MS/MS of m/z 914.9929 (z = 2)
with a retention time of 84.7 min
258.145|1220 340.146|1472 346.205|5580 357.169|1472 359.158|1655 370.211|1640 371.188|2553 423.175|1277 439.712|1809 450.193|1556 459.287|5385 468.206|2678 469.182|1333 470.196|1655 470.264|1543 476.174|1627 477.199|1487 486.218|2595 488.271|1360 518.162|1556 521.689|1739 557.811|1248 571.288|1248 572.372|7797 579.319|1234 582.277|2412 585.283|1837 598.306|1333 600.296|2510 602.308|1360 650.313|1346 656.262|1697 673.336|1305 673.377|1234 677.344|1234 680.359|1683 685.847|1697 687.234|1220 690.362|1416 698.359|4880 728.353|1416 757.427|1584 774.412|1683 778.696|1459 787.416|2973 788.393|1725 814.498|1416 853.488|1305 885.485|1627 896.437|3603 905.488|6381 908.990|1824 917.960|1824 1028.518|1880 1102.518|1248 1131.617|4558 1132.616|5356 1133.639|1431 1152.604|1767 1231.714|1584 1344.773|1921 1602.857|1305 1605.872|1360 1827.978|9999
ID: QVEELVSETELLLAQK
Assignment confidence: 0.90
Also possible: none
Modifications: none
Chemical formula: C80H137N19O29
Calculated monoisotopic mass: 1827.9830 Da
Matched intensity: 35%
Bonds covered: 6 of 15
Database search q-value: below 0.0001
Taxon: Bos taurus
Measured neutral mass: 1827.971 Da
Stretches of unproven order: Q1-E4, L5-V6, S7-T9, E10-L11, A14-K16
Marked peaks:
y2-NH3	258.145
b3-NH3	340.146
y3	346.205
y4	459.287
b4-H2O	468.206
b4	486.218
y5	572.372
b5-NH3	582.277
b6-H2O	680.359
b6	698.359
y7	814.498
b8-H2O	896.437
y10	1131.617
y10 isotope	1132.616

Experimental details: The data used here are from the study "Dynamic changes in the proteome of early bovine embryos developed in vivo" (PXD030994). Taxon: Bos taurus. Sample details: strain: Holstein (donor dams); material: pooled embryos; setting: developed in vivo; time: 8-12 cell stage. Digestion of the proteins employed trypsin. Acquisition was done on timsTOF Pro.